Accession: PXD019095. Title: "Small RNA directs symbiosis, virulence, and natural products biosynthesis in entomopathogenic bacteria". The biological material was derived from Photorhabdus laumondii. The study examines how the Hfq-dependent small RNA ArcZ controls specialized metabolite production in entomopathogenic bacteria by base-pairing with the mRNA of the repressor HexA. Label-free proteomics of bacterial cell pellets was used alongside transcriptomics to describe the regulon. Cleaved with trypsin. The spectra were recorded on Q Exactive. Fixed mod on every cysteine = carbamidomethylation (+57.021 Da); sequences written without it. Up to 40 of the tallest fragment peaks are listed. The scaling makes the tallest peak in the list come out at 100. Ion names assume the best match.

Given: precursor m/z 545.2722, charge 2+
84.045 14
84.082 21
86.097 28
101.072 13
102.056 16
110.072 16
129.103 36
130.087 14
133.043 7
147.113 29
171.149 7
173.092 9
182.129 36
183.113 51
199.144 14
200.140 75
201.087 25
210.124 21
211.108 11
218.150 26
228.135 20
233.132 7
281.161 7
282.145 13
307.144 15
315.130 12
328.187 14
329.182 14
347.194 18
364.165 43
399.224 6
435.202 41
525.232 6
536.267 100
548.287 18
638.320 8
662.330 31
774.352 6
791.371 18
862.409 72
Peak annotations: {"immonium E-H2O": 84.045, "immonium K-NH3": 84.082, "immonium L/I": 86.097, "a1": 101.072, "immonium E": 102.056, "y1-H2O": 129.103, "y1-NH3": 130.087, "immonium C(cam)": 133.043, "y1": 147.113, "internal-AE-CO": 173.092, "a2": 200.140, "internal-AE": 201.087, "b2-H2O": 210.124, "b2-NH3": 211.108, "b2": 228.135, "b3-H2O": 281.161, "b3-NH3": 282.145, "y2": 307.144, "internal-AEN": 315.130, "y3": 364.165, "y4": 435.202, "b5-NH3": 525.232, "prec-H2O(2+)": 536.267, "y5": 548.287, "b6-NH3": 638.320, "y6": 662.330, "y7-NH3": 774.352, "y7": 791.371, "y8": 862.409}
First choice: QVAENLAGCK
Est. probability: 99%
Close rivals: none close
Precursor mass error: +1.3 ppm | Cleavages seen: 8 of 9 | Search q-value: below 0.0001 | From protein: 3-deoxy-manno-octulosonate cytidylyltransferase (kdsB, Q7N6C2) | Observed mass: 1088.530 Da | Residues the ladder does not order: Q1-V2